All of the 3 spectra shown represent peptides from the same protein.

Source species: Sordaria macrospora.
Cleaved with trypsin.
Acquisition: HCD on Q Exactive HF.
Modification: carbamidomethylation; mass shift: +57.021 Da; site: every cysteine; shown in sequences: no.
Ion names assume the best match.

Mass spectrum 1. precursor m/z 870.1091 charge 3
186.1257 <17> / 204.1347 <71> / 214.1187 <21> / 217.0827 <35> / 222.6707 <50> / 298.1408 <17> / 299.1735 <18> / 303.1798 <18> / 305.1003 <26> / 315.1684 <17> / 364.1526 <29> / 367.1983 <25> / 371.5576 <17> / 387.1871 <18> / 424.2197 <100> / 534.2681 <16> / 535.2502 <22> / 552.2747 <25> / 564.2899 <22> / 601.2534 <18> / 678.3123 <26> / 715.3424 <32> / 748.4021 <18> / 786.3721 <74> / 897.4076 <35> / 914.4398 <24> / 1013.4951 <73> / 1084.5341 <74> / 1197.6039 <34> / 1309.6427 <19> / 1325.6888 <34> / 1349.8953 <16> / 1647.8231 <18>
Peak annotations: {"y2 +GK": 204.1347, "y3 +Y": 367.1983, "y4 +G": 424.2197, "y5 +Q": 552.2747, "y6 +Y": 715.3424, "y7 +A": 786.3721, "y8 +Q": 914.4398, "y9 +V": 1013.4951, "y10 +A": 1084.5341, "y11 +L": 1197.6039, "y12 +Q": 1325.6888, "y15 +GQH": 1647.8231, "b4": 387.1871, "y2-H2O": 186.1257, "y5-NH3": 535.2502, "y8-NH3": 897.4076, "y10-NH3++": 534.2681, "internal NV": 214.1187, "internal TD": 217.0827, "internal IGQ": 299.1735, "internal TNV": 315.1684, "internal TDF": 364.1526}
Top candidate: AVTDFTNVIGQHQLAVQAYQGYGK (confidence 99%)

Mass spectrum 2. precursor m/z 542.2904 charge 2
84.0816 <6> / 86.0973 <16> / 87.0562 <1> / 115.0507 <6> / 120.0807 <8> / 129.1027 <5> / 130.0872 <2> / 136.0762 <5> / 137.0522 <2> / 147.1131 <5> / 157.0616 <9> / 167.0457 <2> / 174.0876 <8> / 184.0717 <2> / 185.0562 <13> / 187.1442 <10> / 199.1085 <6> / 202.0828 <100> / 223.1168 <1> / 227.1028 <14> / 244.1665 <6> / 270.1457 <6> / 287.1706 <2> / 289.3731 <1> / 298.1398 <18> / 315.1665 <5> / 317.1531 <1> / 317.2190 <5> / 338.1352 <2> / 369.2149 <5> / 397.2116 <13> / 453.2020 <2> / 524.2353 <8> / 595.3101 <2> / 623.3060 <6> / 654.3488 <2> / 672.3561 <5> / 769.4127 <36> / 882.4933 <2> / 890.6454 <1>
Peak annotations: {"y1 +K": 147.1131, "y3 +AV": 317.2190, "y6 +EPE": 672.3561, "y7 +P": 769.4127, "y8 +L": 882.4933, "b2 +SN": 202.0828, "b3 +L": 315.1665, "y1-H2O": 129.1027, "y1-NH3": 130.0872, "y6-H2O": 654.3488, "b2-H2O": 184.0717, "b2-NH3": 185.0562, "b3-NH3": 298.1398, "b5-NH3": 524.2353, "a2": 174.0876, "a3": 287.1706, "internal PE-CO": 199.1085, "internal PE": 227.1028, "internal PEAV": 397.2116, "internal PEPE": 453.2020, "internal PEPEAV": 623.3060, "immonium K-NH3": 84.0816, "immonium L/I": 86.0973, "immonium N": 87.0562}
Top candidate: SNLPEPEAVK (confidence 99%)

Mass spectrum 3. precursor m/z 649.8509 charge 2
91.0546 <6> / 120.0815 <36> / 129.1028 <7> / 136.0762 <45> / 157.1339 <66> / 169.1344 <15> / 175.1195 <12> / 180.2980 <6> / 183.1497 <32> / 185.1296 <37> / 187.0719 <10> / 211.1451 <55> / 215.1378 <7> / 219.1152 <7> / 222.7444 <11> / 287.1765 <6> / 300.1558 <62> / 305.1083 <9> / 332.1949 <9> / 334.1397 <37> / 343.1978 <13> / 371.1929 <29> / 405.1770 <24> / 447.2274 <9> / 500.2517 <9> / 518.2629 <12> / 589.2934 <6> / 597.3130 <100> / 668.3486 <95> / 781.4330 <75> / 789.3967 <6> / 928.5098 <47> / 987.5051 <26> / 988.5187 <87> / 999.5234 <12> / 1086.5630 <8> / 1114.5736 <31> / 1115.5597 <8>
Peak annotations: {"y1 +R": 175.1195, "y6": 597.3130, "y7 +A": 668.3486, "y8 +I": 781.4330, "y9 +F": 928.5098, "y11 +DA": 1114.5736, "b2 +AI": 185.1296, "b3 +D": 300.1558, "b4 +A": 371.1929, "b5 +F": 518.2629, "a2": 157.1339, "a4": 343.1978, "internal DA": 187.0719, "internal AF": 219.1152, "internal AFI": 332.1949, "internal DAF": 334.1397, "internal IDAF": 447.2274, "immonium F": 120.0815}
Top candidate: AIDAFIAPNGPGR (confidence 99%)

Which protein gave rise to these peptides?
Carnitine O-acetyltransferase, mitochondrial (SMACR_01845, A0A8S9A5W8).

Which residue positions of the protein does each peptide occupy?
AIDAFIAPNGPGR (99-111), SNLPEPEAVK (393-402), AVTDFTNVIGQHQLAVQAYQGYGK (416-439).

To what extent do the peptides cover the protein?
Covered residues: 47/644 (7%).